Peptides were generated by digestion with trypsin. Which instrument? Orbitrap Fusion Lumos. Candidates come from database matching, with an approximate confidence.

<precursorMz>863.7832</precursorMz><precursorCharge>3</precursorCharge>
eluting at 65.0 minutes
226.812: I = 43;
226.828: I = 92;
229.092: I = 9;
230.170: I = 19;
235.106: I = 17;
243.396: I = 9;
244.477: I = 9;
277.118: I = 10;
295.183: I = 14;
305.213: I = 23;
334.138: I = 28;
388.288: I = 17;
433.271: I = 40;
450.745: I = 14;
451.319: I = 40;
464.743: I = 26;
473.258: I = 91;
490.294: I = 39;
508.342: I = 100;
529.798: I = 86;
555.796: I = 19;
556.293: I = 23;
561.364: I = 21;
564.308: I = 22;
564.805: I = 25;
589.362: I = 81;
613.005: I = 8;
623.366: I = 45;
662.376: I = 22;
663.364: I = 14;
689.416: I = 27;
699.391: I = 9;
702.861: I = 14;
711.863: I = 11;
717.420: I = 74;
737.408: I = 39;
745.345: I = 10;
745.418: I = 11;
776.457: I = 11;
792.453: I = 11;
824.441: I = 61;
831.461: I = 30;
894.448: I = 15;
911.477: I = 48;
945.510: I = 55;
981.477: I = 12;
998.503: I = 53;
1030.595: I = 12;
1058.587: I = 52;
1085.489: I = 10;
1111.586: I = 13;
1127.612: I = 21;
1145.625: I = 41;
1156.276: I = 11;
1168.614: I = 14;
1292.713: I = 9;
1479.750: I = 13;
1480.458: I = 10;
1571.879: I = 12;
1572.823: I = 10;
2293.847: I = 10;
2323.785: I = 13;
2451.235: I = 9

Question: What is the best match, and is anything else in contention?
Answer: {"(tmtpro)-QGVQNNLSFEGLSSSNDGK(tmtpro)": 0.99}

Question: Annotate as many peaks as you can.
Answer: 451.319 (y1), 508.342 (y2), 623.366 (y3), 737.408 (y4), 824.441 (y5), 911.477 (y6), 998.503 (y7), 1111.586 (y8), 556.293 (y8(2+)), 1168.614 (y9), 433.271 (b1), 490.294 (b2), 589.362 (b3), 717.420 (b4), 831.461 (b5), 945.510 (b6), 1058.587 (b7), 1145.625 (b8), 894.448 (y6-NH3), 981.477 (y7-NH3), 1127.612 (b8-H2O), 561.364 (a3), 1030.595 (a7), 229.092 (internal NN), 235.106 (internal SF), 277.118 (internal FE), 334.138 (internal FEG), 305.213 (intact tag)

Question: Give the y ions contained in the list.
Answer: y1, y2, y3, y4, y5, y6, y7, y8 and y9.

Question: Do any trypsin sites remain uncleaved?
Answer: No site was missed.